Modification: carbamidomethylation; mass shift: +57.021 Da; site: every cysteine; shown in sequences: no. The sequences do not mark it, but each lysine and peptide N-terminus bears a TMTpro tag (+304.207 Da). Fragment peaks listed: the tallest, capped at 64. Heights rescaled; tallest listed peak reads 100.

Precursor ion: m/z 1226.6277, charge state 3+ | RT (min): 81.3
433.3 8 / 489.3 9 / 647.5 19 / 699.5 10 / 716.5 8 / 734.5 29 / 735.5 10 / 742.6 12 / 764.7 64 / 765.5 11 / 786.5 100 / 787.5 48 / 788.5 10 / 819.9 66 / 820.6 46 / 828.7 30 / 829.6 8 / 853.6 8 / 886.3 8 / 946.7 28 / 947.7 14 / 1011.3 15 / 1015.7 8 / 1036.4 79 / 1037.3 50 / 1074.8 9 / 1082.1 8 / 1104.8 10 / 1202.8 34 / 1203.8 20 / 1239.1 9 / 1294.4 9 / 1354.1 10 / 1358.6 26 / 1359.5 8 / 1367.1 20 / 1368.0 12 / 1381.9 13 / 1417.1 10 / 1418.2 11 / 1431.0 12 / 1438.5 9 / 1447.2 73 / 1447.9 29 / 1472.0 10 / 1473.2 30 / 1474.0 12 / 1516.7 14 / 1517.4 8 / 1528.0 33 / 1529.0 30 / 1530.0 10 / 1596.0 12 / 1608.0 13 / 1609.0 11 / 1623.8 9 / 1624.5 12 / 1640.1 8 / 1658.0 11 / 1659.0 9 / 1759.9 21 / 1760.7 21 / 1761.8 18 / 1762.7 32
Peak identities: 433.3 is b(1); 489.3 is y(4); 647.5 is b(3); 699.5 is y(6); 716.5 is b(4)-H2O; 734.5 is b(4); 735.5 is b(4) iso1; 764.7 is y(11)^2; 786.5 is y(7); 787.5 is y(7) iso1; 828.7 is y(12)^2; 886.3 is y(13)^2; 946.7 is b(6); 947.7 is b(6) iso1; 1011.3 is y(15)^2 or y(24)^3; 1074.8 is b(7); 1202.8 is b(8); 1203.8 is b(8) iso1; 1239.1 is y(19)^2; 1367.1 is y(21)^2; 1431.0 is y(10); 1472.0 is b(11); 1473.2 is y(23)^2; 1528.0 is y(11); 1529.0 is y(11) iso1; 1623.8 is b(24)^2 or y(26)^2; 1658.0 is b(12); 1659.0 is b(12) iso1
Ranked matches:
1) QTLSPDQQPTAWSYDQPPKDSPLGPCR (99%)
Mods: only the fixed ones | Elemental formula: C149[13C]14H251N39[15N]4O51S | Monoisotopic mass: 3676.8441 Da | Intensity explained: 47% | Backbone bonds with an ion: 15 of 26 | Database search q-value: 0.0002 | Source protein: Phosphatidylinositol 3,4,5-trisphosphate 5-phosphatase 1 (INPP5D, Q92835) | Position in protein: 931-957 | Precursor neutral mass: 3676.861 Da

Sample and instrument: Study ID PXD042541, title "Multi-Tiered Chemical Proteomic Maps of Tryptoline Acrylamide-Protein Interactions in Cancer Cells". The sample was taken from Homo sapiens. Proteins were subjected to digestion with trypsin. Fragmentation method: CID. MS2 resolution: low (0.5 m/z tolerance).